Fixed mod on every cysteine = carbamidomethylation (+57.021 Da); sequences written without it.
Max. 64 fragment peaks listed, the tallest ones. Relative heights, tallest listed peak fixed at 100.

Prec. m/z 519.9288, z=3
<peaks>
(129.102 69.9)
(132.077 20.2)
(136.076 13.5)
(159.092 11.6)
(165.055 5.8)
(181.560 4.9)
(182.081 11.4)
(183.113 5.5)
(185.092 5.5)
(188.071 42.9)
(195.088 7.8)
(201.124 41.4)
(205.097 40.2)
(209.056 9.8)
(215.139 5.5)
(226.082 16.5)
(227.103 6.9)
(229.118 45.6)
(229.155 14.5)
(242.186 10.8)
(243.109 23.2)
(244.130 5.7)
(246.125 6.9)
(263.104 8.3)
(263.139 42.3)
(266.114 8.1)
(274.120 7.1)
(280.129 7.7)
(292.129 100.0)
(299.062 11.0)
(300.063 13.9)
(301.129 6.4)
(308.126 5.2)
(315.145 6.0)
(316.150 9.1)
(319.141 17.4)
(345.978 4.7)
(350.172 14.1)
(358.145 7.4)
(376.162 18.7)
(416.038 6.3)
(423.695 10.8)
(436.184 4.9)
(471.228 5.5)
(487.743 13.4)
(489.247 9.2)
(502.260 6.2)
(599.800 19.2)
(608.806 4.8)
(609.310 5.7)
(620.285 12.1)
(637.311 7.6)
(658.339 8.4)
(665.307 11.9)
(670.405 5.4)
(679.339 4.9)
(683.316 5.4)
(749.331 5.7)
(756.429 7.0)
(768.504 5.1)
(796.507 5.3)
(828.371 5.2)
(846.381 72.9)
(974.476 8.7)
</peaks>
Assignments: [(182.081, "y1"), (319.141, "y2"), (376.162, "y3"), (489.247, "y4"), (620.285, "y5"), (749.331, "y6"), (846.381, "y7"), (423.695, "y7²⁺"), (974.476, "y8"), (487.743, "y8²⁺"), (608.806, "y10²⁺"), (658.339, "y11²⁺"), (243.109, "b2"), (301.129, "y2-H2O"), (828.371, "y7-H2O"), (599.800, "y10-H2O²⁺"), (226.082, "b2-NH3"), (358.145, "int PEM"), (471.228, "int PEMI"), (665.307, "int PEMIGH"), (136.076, "imm Y"), (609.310, "y10²⁺ iso1")]
Sequences that fit:
* NQVEIKPEMIGHY 0.99
PTMs: none
Mass error: -0.7 ppm
Explained intensity: 32%
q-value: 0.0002
Protein match: Small ribosomal subunit protein uS19 (RPS15, P62841)
Location: 103-115
Precursor neutral mass: 1556.765 Da
Residues whose order the peaks leave open: N1-Q2, E4-I5

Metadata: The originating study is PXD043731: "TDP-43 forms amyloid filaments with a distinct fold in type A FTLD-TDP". The origin of the sample is Homo sapiens. Enzyme used for proteolysis: chymotrypsin. Fragmentation was carried out by HCD, with Orbitrap Eclipse as the instrument.